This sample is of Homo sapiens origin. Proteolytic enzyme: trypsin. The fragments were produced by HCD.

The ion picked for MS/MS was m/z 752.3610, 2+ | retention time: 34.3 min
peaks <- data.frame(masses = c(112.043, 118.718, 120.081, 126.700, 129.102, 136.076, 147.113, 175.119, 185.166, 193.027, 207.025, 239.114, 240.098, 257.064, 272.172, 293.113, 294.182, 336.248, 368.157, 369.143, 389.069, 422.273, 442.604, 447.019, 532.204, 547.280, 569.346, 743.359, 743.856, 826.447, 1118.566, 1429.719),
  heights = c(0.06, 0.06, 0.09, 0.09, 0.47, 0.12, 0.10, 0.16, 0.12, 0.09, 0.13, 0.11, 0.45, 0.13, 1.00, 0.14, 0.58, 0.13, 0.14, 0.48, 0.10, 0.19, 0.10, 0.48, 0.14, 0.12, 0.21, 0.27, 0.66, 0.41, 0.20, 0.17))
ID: QQEYEEQFKFK (99%)
Chemical formula: C69H98N16O22; Share of listed intensity explained: 62%; From protein: PSME3-interacting protein (PSME3IP1, Q9GZU8); Protein's organism: Homo sapiens; Measured neutral mass: 1502.707 Da; Residues whose order the peaks leave open: Q1-E3, Y4-E5, E6-Q7
Assignments: 120.081 imm. F, 129.102 y1-H2O, 136.076 imm. Y, 147.113 y1, 239.114 b2-H2O, 240.098 b2-NH3, 293.113 EY internal, 294.182 y2, 368.157 b3-H2O, 369.143 b3-NH3, 422.273 y3, 532.204 b4-NH3, 569.346 y4, 743.359 p-H2O 2+, 743.856 p-NH3 2+, 826.447 y6, 1118.566 y8